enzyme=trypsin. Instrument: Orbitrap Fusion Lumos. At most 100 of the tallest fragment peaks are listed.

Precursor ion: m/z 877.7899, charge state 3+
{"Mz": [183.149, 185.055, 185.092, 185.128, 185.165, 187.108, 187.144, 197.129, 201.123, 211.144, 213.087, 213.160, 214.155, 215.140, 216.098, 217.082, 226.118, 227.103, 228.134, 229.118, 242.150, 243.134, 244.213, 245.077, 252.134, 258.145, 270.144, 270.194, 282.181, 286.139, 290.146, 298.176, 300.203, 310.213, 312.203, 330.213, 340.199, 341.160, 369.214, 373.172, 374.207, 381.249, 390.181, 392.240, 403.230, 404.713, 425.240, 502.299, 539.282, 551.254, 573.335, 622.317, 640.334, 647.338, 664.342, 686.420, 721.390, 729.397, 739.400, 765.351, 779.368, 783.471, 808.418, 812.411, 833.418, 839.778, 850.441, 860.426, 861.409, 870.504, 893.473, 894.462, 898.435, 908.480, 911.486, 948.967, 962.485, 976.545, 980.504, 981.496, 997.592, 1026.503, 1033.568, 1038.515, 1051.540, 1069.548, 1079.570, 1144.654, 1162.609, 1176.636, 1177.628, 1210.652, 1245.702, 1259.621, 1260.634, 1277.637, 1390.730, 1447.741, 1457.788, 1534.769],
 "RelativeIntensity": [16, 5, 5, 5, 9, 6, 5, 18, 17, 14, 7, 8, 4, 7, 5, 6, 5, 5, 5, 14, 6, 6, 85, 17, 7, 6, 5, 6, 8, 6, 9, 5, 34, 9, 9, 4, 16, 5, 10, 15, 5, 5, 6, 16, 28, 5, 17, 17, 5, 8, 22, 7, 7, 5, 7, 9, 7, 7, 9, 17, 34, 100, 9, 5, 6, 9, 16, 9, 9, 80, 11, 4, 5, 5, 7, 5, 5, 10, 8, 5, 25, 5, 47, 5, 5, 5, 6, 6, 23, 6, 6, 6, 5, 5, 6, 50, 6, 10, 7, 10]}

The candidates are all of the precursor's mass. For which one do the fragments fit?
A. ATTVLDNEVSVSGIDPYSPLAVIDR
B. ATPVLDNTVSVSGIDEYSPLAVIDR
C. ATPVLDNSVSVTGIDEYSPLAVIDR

(B)
Compare the matched b and y ions: 9 for A, 18 for B and 15 for C.

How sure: 99%
Identified fragments:
183.149: int PL-CO
185.092: int SP
185.128: int LA
185.165: int VL-CO
187.108: int VS
197.129: int PV
201.123: int TV
211.144: int PL
213.160: int VL
216.098: int NT
217.082: int DE-CO
229.118: int LD
242.150: a3
245.077: int DE
252.134: b3-H2O
258.145: int SGI
270.144: b3
282.181: int PLA
286.139: int GID
290.146: y2
298.176: int TPV
310.213: int PVL
369.214: b4
373.172: int SGID
381.249: int PLAV
392.240: y7++
403.230: y3
425.240: int PVLD
502.299: y4
539.282: int PVLDN
573.335: y5
640.334: int PVLDNT
686.420: y6
783.471: y7
808.418: y15-H2O++
812.411: b8
870.504: y8
893.473: b9-H2O
894.462: b9-NH3
911.486: b9
980.504: b10-H2O
981.496: b10-NH3
1033.568: y9
1079.570: b11-H2O
1162.609: y10
1259.621: y11-H2O
1260.634: y11-H2O 13C
1277.637: y11
1390.730: y12
1447.741: y13
1534.769: y14